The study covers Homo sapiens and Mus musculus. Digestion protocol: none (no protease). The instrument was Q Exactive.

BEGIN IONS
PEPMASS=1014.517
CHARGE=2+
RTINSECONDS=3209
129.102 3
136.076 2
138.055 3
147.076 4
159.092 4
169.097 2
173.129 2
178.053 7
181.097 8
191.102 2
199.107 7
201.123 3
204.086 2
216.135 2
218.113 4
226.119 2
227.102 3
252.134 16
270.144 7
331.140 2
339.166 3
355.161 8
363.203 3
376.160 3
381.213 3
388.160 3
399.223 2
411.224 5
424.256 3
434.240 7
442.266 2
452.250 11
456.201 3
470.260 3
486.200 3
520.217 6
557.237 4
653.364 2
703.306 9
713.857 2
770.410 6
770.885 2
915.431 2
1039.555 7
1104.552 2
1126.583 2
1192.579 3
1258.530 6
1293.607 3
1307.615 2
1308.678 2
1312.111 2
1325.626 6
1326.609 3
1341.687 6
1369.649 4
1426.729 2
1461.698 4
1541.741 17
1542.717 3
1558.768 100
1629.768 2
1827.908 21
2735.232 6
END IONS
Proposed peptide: SLPTAPPATGTKC[Carbamidomethyl]LISGWGN, probability 0.90
Modifications: carbamidomethylation on C13; Calculated mass: 2027.0146 Da; Matched intensity: 60%; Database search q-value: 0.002; Species: Homo sapiens; Neutral mass: 2027.019 Da; Order not shown by the fragments: S1-L2, P3-T4, P7-T9, G10-I15, S16-G17, W18-N20
Peak assignments: 1558.768 (y15), 1827.908 (y18), 1541.741 (y15-17), 252.134 (internal PTA-18), 452.250 (b5-18), 181.097 (internal PT-18), 270.144 (internal PTA), 199.107 (internal PT), 520.217 (y5), 159.092 (W immonium), 1461.698 (y14), 470.260 (b5), 1192.579 (y11), 201.123 (b2), 376.160 (y3), 388.160 (internal SGWG), 381.213 (b4-18), 770.885 (y15-18^2), 399.223 (b4), 442.266 (a5), 173.129 (a2), 331.140 (internal SGW), 169.097 (internal AP)